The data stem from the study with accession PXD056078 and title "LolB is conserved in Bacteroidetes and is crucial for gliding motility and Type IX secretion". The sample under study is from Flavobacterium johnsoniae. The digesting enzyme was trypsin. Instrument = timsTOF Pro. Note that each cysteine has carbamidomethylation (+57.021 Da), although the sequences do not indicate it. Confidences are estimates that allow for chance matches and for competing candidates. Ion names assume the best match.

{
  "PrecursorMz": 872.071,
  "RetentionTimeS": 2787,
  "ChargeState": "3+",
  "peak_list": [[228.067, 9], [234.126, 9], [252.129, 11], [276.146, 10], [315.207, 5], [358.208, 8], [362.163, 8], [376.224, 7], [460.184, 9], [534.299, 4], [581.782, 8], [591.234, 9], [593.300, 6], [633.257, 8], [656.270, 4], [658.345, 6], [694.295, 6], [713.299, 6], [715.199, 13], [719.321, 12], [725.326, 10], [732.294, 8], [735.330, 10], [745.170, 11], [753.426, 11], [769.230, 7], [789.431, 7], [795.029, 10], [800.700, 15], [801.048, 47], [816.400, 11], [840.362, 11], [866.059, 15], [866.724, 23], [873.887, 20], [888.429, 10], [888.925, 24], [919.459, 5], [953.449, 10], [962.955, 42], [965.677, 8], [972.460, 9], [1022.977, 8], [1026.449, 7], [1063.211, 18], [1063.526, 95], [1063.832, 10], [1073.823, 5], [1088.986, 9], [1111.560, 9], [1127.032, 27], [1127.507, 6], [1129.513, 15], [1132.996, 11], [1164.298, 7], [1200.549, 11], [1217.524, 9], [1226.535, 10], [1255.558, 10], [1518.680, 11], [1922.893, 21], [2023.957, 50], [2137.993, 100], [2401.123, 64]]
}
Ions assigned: [(2023.957, "y17"), (1127.032, "y19^2"), (1922.893, "y16"), (866.059, "precursor-H2O^3"), (800.700, "y20^3"), (1518.680, "y12"), (816.400, "y13^2"), (1200.549, "y20^2"), (888.429, "y15^2"), (953.449, "y16-NH3^2"), (591.234, "b5"), (358.208, "y3-H2O"), (581.782, "y9^2"), (789.431, "y6"), (376.224, "y3")]
Candidates, best first:
#1 DVFNDTFSGIQIDDEELYHQTK: good
Mods: none; Elemental formula: C115H168N28O42; Calculated mass: 2613.1871 Da; Intensity explained: 22%; Bonds covered: 10 of 21; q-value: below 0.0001; Order not shown by the fragments: D1-V2, N4-D5, S8-G9, Q11-D13, D14-E16, L17-H19, Q20-K22